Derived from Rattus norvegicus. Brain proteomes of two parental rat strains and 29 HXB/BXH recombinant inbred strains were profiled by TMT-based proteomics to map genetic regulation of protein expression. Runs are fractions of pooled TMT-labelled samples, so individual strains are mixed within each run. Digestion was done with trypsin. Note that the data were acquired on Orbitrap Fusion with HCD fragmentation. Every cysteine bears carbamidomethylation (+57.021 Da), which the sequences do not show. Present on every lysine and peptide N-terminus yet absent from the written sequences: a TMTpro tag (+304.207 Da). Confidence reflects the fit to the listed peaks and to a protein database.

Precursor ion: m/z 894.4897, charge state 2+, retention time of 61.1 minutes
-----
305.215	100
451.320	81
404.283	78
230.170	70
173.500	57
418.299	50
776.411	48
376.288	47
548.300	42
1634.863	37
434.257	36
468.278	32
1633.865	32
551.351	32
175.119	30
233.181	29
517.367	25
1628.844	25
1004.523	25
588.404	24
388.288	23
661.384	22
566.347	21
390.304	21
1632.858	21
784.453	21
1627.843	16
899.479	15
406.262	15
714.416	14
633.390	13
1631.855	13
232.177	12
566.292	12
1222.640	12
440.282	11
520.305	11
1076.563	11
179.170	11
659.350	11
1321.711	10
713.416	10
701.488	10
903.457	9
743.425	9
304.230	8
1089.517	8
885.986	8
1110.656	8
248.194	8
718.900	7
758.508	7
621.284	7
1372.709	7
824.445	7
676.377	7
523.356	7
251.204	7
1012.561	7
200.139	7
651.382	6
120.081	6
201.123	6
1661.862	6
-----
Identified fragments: 451.320 y(1), 566.347 y(2), 713.416 y(3), 784.453 y(4), 899.479 y(5), 1012.561 y(6), 434.257 b(1), 548.300 b(2), 661.384 b(3), 776.411 b(4), 1004.523 b(6), 406.262 a(1), 520.305 a(2), 633.390 a(3), 120.081 immonium F, 305.215 tag ion
Best candidate: ENIDIDAFDK
Certainty: secure
Modified residues: only the fixed ones | Formula: C67[13C]14H128N14[15N]4O26 | Bonds covered: 9 of 9 | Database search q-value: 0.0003 | From protein: DENN domain containing 4A (Dennd4a, D4A518) | Position in protein: 1824-1833 | Taxon: Rattus norvegicus | Neutral mass: 1786.965 Da